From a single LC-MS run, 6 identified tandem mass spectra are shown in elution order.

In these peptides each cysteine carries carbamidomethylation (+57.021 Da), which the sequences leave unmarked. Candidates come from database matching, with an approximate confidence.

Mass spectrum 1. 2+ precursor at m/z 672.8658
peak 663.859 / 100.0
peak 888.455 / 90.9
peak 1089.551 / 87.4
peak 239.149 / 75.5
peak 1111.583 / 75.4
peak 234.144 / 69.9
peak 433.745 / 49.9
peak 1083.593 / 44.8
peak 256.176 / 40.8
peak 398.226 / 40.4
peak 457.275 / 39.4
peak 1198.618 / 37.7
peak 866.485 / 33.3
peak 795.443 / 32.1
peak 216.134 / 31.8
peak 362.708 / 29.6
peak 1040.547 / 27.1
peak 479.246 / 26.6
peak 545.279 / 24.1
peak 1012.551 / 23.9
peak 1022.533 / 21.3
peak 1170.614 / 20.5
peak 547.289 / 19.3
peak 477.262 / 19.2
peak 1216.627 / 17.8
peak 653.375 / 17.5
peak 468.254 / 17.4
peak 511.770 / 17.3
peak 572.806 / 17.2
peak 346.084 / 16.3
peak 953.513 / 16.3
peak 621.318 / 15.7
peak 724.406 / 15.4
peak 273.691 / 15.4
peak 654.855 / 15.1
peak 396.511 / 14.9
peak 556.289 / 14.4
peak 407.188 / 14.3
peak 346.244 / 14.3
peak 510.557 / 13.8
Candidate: VRPATQAAASSASK
Estimated confidence: 0.99
Molecular formula: C55H97N19O20; Error: +1.0 ppm; Share of listed intensity explained: 78%; Protein: NADH-ubiquinone oxidoreductase-like protein (CTHT_0029890, G0S8H4); Stretches of unproven order: V1-R2, P3-Q6
Ions assigned:
peak 663.859 / 100.0 "p-H2O++"
peak 888.455 / 90.9 "n/a"
peak 1089.551 / 87.4 "y12"
peak 239.149 / 75.5 "b2-NH3"
peak 1111.583 / 75.4 "b12"
peak 234.144 / 69.9 "y2"
peak 433.745 / 49.9 "b9++"
peak 1083.593 / 44.8 "a12"
peak 256.176 / 40.8 "b2"
peak 398.226 / 40.4 "b8++"
peak 457.275 / 39.4 "n/a"
peak 1198.618 / 37.7 "b13"
peak 866.485 / 33.3 "b9"
peak 795.443 / 32.1 "b8"
peak 216.134 / 31.8 "y2-H2O"
peak 362.708 / 29.6 "b7++"
peak 1040.547 / 27.1 "b11"
peak 479.246 / 26.6 "y5"
peak 545.279 / 24.1 "y12++"
peak 1012.551 / 23.9 "a11"
peak 1022.533 / 21.3 "b11-H2O"
peak 1170.614 / 20.5 "a13"
peak 547.289 / 19.3 "b12-H2O++"
peak 477.262 / 19.2 "b10++"
peak 1216.627 / 17.8 "n/a"
peak 653.375 / 17.5 "b6"
peak 468.254 / 17.4 "b10-H2O++"
peak 511.770 / 17.3 "b11-H2O++"
peak 572.806 / 17.2 "n/a"
peak 346.084 / 16.3 "n/a"
peak 953.513 / 16.3 "b10"
peak 621.318 / 15.7 "y7"
peak 724.406 / 15.4 "b7"
peak 273.691 / 15.4 "n/a"
peak 654.855 / 15.1 "n/a"
peak 396.511 / 14.9 "n/a"
peak 556.289 / 14.4 "n/a"
peak 407.188 / 14.3 "n/a"
peak 346.244 / 14.3 "n/a"
peak 510.557 / 13.8 "n/a"

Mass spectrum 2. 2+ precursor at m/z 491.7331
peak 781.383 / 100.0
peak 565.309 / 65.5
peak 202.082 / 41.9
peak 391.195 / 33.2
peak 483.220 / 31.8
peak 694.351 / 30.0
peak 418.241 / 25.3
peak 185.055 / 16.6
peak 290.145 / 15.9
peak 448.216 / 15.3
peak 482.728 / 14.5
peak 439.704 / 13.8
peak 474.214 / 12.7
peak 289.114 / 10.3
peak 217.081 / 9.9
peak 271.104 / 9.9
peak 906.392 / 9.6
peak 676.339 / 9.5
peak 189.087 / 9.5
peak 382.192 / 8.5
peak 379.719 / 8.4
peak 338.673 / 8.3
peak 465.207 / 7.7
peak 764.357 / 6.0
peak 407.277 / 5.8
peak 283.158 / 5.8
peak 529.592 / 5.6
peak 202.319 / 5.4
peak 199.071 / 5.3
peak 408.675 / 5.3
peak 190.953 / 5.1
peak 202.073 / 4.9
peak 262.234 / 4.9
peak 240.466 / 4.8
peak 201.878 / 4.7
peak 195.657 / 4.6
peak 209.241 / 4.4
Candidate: SNSEFKDR
Estimated confidence: 0.99
Molecular formula: C40H63N13O16; Error: +0.1 ppm; Share of listed intensity explained: 84%; Protein: Protein disulfide-isomerase (CTHT_0067360, G0SGS2); Stretches of unproven order: D7-R8
Ions assigned:
peak 781.383 / 100.0 "y6"
peak 565.309 / 65.5 "y4"
peak 202.082 / 41.9 "b2"
peak 391.195 / 33.2 "y6++"
peak 483.220 / 31.8 "p-NH3++"
peak 694.351 / 30.0 "y5"
peak 418.241 / 25.3 "y3"
peak 185.055 / 16.6 "b2-NH3"
peak 290.145 / 15.9 "y2"
peak 448.216 / 15.3 "y7++"
peak 482.728 / 14.5 "p-H2O++"
peak 439.704 / 13.8 "y7-NH3++"
peak 474.214 / 12.7 "n/a"
peak 289.114 / 10.3 "b3"
peak 217.081 / 9.9 "internal-SE"
peak 271.104 / 9.9 "b3-H2O"
peak 906.392 / 9.6 "n/a"
peak 676.339 / 9.5 "y5-H2O"
peak 189.087 / 9.5 "internal-SE-CO"
peak 382.192 / 8.5 "y6-H2O++"
peak 379.719 / 8.4 "n/a"
peak 338.673 / 8.3 "y5-H2O++"
peak 465.207 / 7.7 "n/a"
peak 764.357 / 6.0 "y6-NH3"
peak 407.277 / 5.8 "n/a"
peak 283.158 / 5.8 "y4++"
peak 529.592 / 5.6 "n/a"
peak 202.319 / 5.4 "n/a"
peak 199.071 / 5.3 "internal-SE-H2O"
peak 408.675 / 5.3 "n/a"
peak 190.953 / 5.1 "n/a"
peak 202.073 / 4.9 "n/a"
peak 262.234 / 4.9 "n/a"
peak 240.466 / 4.8 "n/a"
peak 201.878 / 4.7 "n/a"
peak 195.657 / 4.6 "n/a"
peak 209.241 / 4.4 "n/a"

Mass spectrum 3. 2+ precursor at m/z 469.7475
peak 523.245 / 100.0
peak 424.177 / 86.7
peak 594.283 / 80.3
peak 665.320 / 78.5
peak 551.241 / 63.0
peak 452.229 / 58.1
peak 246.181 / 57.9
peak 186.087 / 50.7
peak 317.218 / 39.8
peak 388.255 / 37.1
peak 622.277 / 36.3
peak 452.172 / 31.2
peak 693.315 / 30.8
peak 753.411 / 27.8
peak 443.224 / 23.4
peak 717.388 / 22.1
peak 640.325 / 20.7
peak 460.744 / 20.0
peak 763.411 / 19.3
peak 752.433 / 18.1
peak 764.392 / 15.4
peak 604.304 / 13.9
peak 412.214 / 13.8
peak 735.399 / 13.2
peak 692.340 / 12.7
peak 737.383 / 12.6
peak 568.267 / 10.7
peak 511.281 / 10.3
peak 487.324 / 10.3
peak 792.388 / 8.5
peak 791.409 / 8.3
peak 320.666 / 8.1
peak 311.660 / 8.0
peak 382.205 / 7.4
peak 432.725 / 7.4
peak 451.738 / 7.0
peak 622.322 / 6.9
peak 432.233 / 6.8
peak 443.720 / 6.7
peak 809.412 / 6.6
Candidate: GQLEVAAVK, carrying an aluminium ion in place of three protons (+23.958 Da) at an undetermined site
Estimated confidence: 0.90
Protein: Mitochondrial heat shock protein 60-like protein (CTHT_0006080, G0RYB3)
Ions assigned:
peak 523.245 / 100.0 "a5"
peak 424.177 / 86.7 "a4"
peak 594.283 / 80.3 "a6"
peak 665.320 / 78.5 "a7"
peak 551.241 / 63.0 "b5"
peak 452.229 / 58.1 "n/a"
peak 246.181 / 57.9 "y2"
peak 186.087 / 50.7 "b2"
peak 317.218 / 39.8 "y3"
peak 388.255 / 37.1 "y4"
peak 622.277 / 36.3 "b6"
peak 452.172 / 31.2 "b4"
peak 693.315 / 30.8 "b7"
peak 753.411 / 27.8 "y7"
peak 443.224 / 23.4 "n/a"
peak 717.388 / 22.1 "n/a"
peak 640.325 / 20.7 "y6"
peak 460.744 / 20.0 "p-H2O++"
peak 763.411 / 19.3 "n/a"
peak 752.433 / 18.1 "n/a"
peak 764.392 / 15.4 "a8"
peak 604.304 / 13.9 "n/a"
peak 412.214 / 13.8 "n/a"
peak 735.399 / 13.2 "y7-H2O"
peak 692.340 / 12.7 "n/a"
peak 737.383 / 12.6 "n/a"
peak 568.267 / 10.7 "n/a"
peak 511.281 / 10.3 "n/a"
peak 487.324 / 10.3 "y5"
peak 792.388 / 8.5 "b8"
peak 791.409 / 8.3 "n/a"
peak 320.666 / 8.1 "y6++"
peak 311.660 / 8.0 "y6-H2O++"
peak 382.205 / 7.4 "n/a"
peak 432.725 / 7.4 "y8-NH3++"
peak 451.738 / 7.0 "n/a"
peak 622.322 / 6.9 "n/a"
peak 432.233 / 6.8 "y8-H2O++"
peak 443.720 / 6.7 "n/a"
peak 809.412 / 6.6 "n/a"

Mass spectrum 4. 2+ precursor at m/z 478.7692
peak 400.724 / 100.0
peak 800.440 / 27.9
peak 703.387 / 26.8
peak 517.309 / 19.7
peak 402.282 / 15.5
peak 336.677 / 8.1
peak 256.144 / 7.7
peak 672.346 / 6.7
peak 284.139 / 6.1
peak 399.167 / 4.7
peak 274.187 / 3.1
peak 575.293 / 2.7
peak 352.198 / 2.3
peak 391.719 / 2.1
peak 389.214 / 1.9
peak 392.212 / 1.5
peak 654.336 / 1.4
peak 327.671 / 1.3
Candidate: GVPWDVRK
Estimated confidence: 0.99
Molecular formula: C44H69N13O11; Error: -0.1 ppm; Share of listed intensity explained: 90%; Protein: NADH-ubiquinone oxidoreductase 49 kDa subunit-like protein (CTHT_0057080, G0SCG0); Stretches of unproven order: G1-V2, V6-K8
Ions assigned:
peak 400.724 / 100.0 "y6++"
peak 800.440 / 27.9 "y6"
peak 703.387 / 26.8 "y5"
peak 517.309 / 19.7 "y4"
peak 402.282 / 15.5 "y3"
peak 336.677 / 8.1 "n/a"
peak 256.144 / 7.7 "internal-PW-CO"
peak 672.346 / 6.7 "n/a"
peak 284.139 / 6.1 "internal-PW"
peak 399.167 / 4.7 "internal-PWD"
peak 274.187 / 3.1 "n/a"
peak 575.293 / 2.7 "n/a"
peak 352.198 / 2.3 "y5++"
peak 391.719 / 2.1 "y6-H2O++"
peak 389.214 / 1.9 "n/a"
peak 392.212 / 1.5 "y6-NH3++"
peak 654.336 / 1.4 "internal-PWDVR"
peak 327.671 / 1.3 "n/a"

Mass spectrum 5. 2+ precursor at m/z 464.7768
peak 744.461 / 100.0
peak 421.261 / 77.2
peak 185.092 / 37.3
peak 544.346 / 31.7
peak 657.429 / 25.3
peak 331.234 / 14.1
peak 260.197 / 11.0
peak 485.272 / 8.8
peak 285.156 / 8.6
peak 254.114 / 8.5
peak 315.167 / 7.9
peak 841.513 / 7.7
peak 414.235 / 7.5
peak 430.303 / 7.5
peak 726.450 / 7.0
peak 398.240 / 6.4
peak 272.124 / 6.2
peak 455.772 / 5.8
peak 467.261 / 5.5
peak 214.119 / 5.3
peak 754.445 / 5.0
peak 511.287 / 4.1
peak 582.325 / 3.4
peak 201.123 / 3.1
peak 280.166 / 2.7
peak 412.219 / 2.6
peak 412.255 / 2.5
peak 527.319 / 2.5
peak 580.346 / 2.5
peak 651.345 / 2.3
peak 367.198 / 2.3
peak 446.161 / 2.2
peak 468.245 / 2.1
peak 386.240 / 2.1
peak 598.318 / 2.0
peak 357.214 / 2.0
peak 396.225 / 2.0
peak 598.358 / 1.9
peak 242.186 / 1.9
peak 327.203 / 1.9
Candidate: SPSINVALK
Estimated confidence: 0.99
Molecular formula: C41H73N11O13; Error: +0.1 ppm; Share of listed intensity explained: 92%; Protein: UDP-glucose-glycoprotein glucosyltransferase-like protein (CTHT_0048990, G0SB58); Stretches of unproven order: L8-K9
Ions assigned:
peak 744.461 / 100.0 "y7"
peak 421.261 / 77.2 "y8++"
peak 185.092 / 37.3 "b2"
peak 544.346 / 31.7 "y5"
peak 657.429 / 25.3 "y6"
peak 331.234 / 14.1 "y3"
peak 260.197 / 11.0 "y2"
peak 485.272 / 8.8 "n/a"
peak 285.156 / 8.6 "internal-NVA"
peak 254.114 / 8.5 "b3-H2O"
peak 315.167 / 7.9 "internal-SIN"
peak 841.513 / 7.7 "y8"
peak 414.235 / 7.5 "internal-SINV"
peak 430.303 / 7.5 "y4"
peak 726.450 / 7.0 "y7-H2O"
peak 398.240 / 6.4 "internal-INVA"
peak 272.124 / 6.2 "b3"
peak 455.772 / 5.8 "p-H2O++"
peak 467.261 / 5.5 "n/a"
peak 214.119 / 5.3 "internal-NV"
peak 754.445 / 5.0 "n/a"
peak 511.287 / 4.1 "internal-PSINV"
peak 582.325 / 3.4 "internal-PSINVA"
peak 201.123 / 3.1 "internal-SI"
peak 280.166 / 2.7 "n/a"
peak 412.219 / 2.6 "internal-PSIN"
peak 412.255 / 2.5 "y8-H2O++"
peak 527.319 / 2.5 "y5-NH3"
peak 580.346 / 2.5 "n/a"
peak 651.345 / 2.3 "b7-H2O"
peak 367.198 / 2.3 "b4-H2O"
peak 446.161 / 2.2 "n/a"
peak 468.245 / 2.1 "n/a"
peak 386.240 / 2.1 "n/a"
peak 598.318 / 2.0 "b6"
peak 357.214 / 2.0 "n/a"
peak 396.225 / 2.0 "n/a"
peak 598.358 / 1.9 "n/a"
peak 242.186 / 1.9 "y2-H2O"
peak 327.203 / 1.9 "internal-INV"

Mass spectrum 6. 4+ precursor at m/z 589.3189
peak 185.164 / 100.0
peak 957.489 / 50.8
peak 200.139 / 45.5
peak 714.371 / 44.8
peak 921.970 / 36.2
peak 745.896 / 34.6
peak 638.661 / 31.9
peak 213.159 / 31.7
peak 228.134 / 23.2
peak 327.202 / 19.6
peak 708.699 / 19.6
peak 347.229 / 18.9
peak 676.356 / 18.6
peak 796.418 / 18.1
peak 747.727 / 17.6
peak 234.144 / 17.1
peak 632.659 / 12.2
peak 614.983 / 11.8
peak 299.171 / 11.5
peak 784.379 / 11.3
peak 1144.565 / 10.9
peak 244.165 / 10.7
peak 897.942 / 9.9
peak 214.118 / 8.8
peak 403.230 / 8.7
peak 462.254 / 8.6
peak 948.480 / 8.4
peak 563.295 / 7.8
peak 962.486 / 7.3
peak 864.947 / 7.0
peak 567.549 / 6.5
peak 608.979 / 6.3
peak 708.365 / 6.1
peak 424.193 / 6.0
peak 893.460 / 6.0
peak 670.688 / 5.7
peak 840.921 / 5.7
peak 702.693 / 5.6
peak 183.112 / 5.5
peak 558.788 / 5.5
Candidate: LVNLAGGHTPFERDIATVDLSK isolated at M+1
Estimated confidence: 0.99
Molecular formula: C104H169N29O33; Share of listed intensity explained: 77%; Protein: Putative UPF0619 GPI-anchored membrane protein (CTHT_0072360, G0SFW3); Stretches of unproven order: L1-V2, P10-V18, S21-K22
Ions assigned:
peak 185.164 / 100.0 "a2"
peak 957.489 / 50.8 "y18++"
peak 200.139 / 45.5 "internal-NL-CO"
peak 714.371 / 44.8 "y20+++"
peak 921.970 / 36.2 "y17++"
peak 745.896 / 34.6 "y13++"
peak 638.661 / 31.9 "y18+++"
peak 213.159 / 31.7 "b2"
peak 228.134 / 23.2 "internal-NL"
peak 327.202 / 19.6 "b3"
peak 708.699 / 19.6 "n/a"
peak 347.229 / 18.9 "y3"
peak 676.356 / 18.6 "y19+++"
peak 796.418 / 18.1 "y14++"
peak 747.727 / 17.6 "n/a"
peak 234.144 / 17.1 "y2"
peak 632.659 / 12.2 "n/a"
peak 614.983 / 11.8 "y17+++"
peak 299.171 / 11.5 "internal-NLA"
peak 784.379 / 11.3 "n/a"
peak 1144.565 / 10.9 "n/a"
peak 244.165 / 10.7 "n/a"
peak 897.942 / 9.9 "n/a"
peak 214.118 / 8.8 "internal-VN"
peak 403.230 / 8.7 "n/a"
peak 462.254 / 8.6 "y4"
peak 948.480 / 8.4 "y18-H2O++"
peak 563.295 / 7.8 "n/a"
peak 962.486 / 7.3 "n/a"
peak 864.947 / 7.0 "y15++"
peak 567.549 / 6.5 "n/a"
peak 608.979 / 6.3 "n/a"
peak 708.365 / 6.1 "n/a"
peak 424.193 / 6.0 "n/a"
peak 893.460 / 6.0 "y16++"
peak 670.688 / 5.7 "n/a"
peak 840.921 / 5.7 "n/a"
peak 702.693 / 5.6 "n/a"
peak 183.112 / 5.5 "n/a"
peak 558.788 / 5.5 "n/a"

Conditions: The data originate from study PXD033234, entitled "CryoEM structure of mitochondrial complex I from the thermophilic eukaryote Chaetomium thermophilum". Source organism: Thermochaetoides thermophila. Mitochondrial complex I was purified from the thermophilic fungus Chaetomium thermophilum for a cryo-EM structure study. A single proteomic run checks the protein composition of the purified complex. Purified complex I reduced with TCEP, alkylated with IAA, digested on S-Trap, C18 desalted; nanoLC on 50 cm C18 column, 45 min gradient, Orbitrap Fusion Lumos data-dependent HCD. The sample: material: purified mitochondrial complex I. The protein sample was treated with trypsin for digestion. The instrument in this experiment was Orbitrap Fusion Lumos; ions were fragmented by HCD.